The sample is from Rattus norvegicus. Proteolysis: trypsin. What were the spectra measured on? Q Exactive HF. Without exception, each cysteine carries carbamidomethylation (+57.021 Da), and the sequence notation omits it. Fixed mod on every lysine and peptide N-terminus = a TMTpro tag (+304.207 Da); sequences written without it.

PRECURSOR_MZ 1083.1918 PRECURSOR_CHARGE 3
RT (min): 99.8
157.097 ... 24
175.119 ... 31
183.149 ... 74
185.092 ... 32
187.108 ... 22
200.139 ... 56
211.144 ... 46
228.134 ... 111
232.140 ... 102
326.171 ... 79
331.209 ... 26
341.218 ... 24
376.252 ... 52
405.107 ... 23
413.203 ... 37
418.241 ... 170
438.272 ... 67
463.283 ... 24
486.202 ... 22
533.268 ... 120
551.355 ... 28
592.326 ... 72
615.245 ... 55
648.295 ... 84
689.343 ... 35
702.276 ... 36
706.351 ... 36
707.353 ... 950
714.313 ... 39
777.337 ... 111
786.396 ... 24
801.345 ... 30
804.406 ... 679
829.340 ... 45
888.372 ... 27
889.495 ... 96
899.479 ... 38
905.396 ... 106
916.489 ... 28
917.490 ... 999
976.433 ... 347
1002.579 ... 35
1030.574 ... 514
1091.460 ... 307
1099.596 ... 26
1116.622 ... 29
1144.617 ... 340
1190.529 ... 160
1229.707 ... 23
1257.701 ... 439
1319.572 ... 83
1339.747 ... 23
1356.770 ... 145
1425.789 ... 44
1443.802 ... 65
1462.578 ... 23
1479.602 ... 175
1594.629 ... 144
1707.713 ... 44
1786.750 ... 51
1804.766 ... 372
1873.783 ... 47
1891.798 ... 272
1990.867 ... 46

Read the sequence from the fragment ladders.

Given a precursor m/z of 1083.1918 and a charge of 3+, the neutral mass equals 3246.554 Da.

y series (read from the C-terminus; start 19.018, water plus a proton):
y1 175.119: +156.101 = R
y2 232.140: +57.021 = G
y3 331.209: +99.069 = V
y4 418.241: +87.032 = S
y5 533.268: +115.027 = D
y6 648.295: +115.027 = D
y7 777.337: +129.042 = E
y8 905.396: +128.059 = Q
y9 976.433: +71.037 = A
y10 1091.460: +115.027 = D
y11 1190.529: +99.069 = V
y12 1319.572: +129.043 = E
y13 1479.602: +160.030 = C(+57.02)
y14 1594.629: +115.027 = D
y15 1707.713: +113.084 = L/I
y16 1804.766: +97.053 = P
y17 1891.798: +87.032 = S
y18 1990.867: +99.069 = V
Mass difference, last y ion to MH+: 1256.69 = an unread stretch

b ions, from the N-terminus, starting at a proton (1.007):
b1 376.252: +375.245 = A with the terminal +304.21
b2 463.283: +87.031 = S
b3 592.326: +129.043 = E
b4 707.353: +115.027 = D
b5 804.406: +97.053 = P
b6 917.490: +113.084 = L/I
b7 1030.574: +113.084 = L/I
b8 1144.617: +114.043 = N
b9 1257.701: +113.084 = L/I
b10 1356.770: +99.069 = V
b11 1443.802: +87.032 = S

The match is the peptide ASEDPLLNLVSPLDCEVDAQEDDSVGR. Its calculated mass is 3246.552 Da. Note that the steps do not separate L from I.

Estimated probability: 0.99
Identified fragments: 175.119 is y1 +R; 232.140 is y2 +G; 331.209 is y3 +V; 418.241 is y4 +S; 533.268 is y5 +D; 648.295 is y6 +D; 777.337 is y7 +E; 905.396 is y8 +Q; 976.433 is y9 +A; 1091.460 is y10 +D; 1190.529 is y11 +V; 1319.572 is y12 +E; 1479.602 is y13 +C; 1594.629 is y14 +D; 1707.713 is y15 +L; 1804.766 is y16 +P; 1891.798 is y17 +S; 1990.867 is y18 +V; 376.252 is b1 +A; 463.283 is b2 +S; 592.326 is b3 +E; 707.353 is b4 +D; 804.406 is b5 +P; 917.490 is b6 +L; 1030.574 is b7 +L; 1144.617 is b8 +N; 1257.701 is b9 +L; 1356.770 is b10 +V; 1443.802 is b11 +S; 888.372 is y8-17; 1462.578 is y13-17; 1786.750 is y16-18; 1873.783 is y17-18; 689.343 is b4-18; 786.396 is b5-18; 899.479 is b6-18; 1339.747 is b10-17; 1425.789 is b11-18; 889.495 is a6; 1002.579 is a7; 1116.622 is a8; 1229.707 is a9; 157.097 is int(VG); 183.149 is int(PL-28); 185.092 is int(SP); 187.108 is int(VS); 200.139 is int(LN-28); 211.144 is int(PL); 228.134 is int(LN); 326.171 is int(DPL); 341.218 is int(LLN); 405.107 is int(DCE); 413.203 is int(SPLD); 438.272 is int(PLLN); 486.202 is int(PLDC); 551.355 is int(PLLNL); 615.245 is int(PLDCE); 714.313 is int(PLDCEV)